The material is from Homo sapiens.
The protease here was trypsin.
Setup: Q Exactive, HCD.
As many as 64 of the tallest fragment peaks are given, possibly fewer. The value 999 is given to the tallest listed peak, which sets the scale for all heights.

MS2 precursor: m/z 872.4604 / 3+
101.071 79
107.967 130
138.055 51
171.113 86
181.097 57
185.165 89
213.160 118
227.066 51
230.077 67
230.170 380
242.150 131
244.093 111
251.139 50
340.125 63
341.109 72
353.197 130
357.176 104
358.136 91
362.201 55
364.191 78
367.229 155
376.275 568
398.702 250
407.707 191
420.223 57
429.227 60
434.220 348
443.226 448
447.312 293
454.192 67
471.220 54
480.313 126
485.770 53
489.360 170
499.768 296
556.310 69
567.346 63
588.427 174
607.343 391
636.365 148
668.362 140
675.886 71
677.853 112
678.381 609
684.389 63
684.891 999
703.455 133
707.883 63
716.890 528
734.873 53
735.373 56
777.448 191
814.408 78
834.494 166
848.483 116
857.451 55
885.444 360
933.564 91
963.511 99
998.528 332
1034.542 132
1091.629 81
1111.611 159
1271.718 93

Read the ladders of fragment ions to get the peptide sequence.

Converting the precursor at m/z 872.4604 (3+) to neutral mass gives 2614.359 Da.

y ladder (C-terminus first), start = water + proton (19.018):
y1 376.275: +357.257 = K(+229.16)
y2 447.312: +71.037 = A
y3 607.343: +160.031 = C(+57.02)
y4 678.381: +71.038 = A
y5 777.448: +99.067 = V
y6 848.483: +71.035 = A
y7 963.511: +115.028 = D
y8 1034.542: +71.031 = A
From the end of the y ladder to the whole peptide (MH+): 1580.82 = a gap (residues unknown)

b ions: N-terminus first, starting mass one proton (1.007):
b1 367.229: +366.222 = H with the terminal +229.16
b2 480.313: +113.084 = L/I
b3 567.346: +87.033 = S
b5 814.408: +247.062 = a gap (could be C(+57.02) + S, in either order)
b6 885.444: +71.036 = A
b7 998.528: +113.084 = L/I
b8 1111.611: +113.083 = L/I

From b 1111.611, y 1034.542 and the neutral mass: 470.22 = a gap (residues unknown)

Reading, N- to C-terminus: (+229.16)-HLS[247.062]ALL[470.22]ADAVAC(+57.02)AK(+229.16) (unresolved stretches are given as masses). I and L are not distinguished.

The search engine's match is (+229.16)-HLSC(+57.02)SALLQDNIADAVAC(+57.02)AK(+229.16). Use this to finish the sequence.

- C(+57.02)S: calculated 247.063, observed 247.062
- QDNI: calculated 470.213, observed 470.22
The peptide's calculated mass is 2614.361 Da.

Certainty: 99%
Peak assignments: Imm-Q (101.071), AV internal (171.113), DN internal (230.077), cleaved tag (230.170), LQ internal (242.150), QD internal (244.093), LQD internal (357.176), QDN internal (358.136), b4++ (364.191), b1 (367.229), y1 (376.275), b5-H2O++ (398.702), b5++ (407.707), b6-H2O++ (434.220), b6++ (443.226), y2 (447.312), LQDN internal (471.220), b2 (480.313), b7++ (499.768), b8++ (556.310), b3 (567.346), y3 (607.343), b10++ (677.853), y4 (678.381), b11++ (734.873), b11++ 13C (735.373), y5 (777.448), b5 (814.408), y6 (848.483), y14-NH3++ (857.451), b6 (885.444), y7 (963.511), b7 (998.528), y8 (1034.542), b8 (1111.611)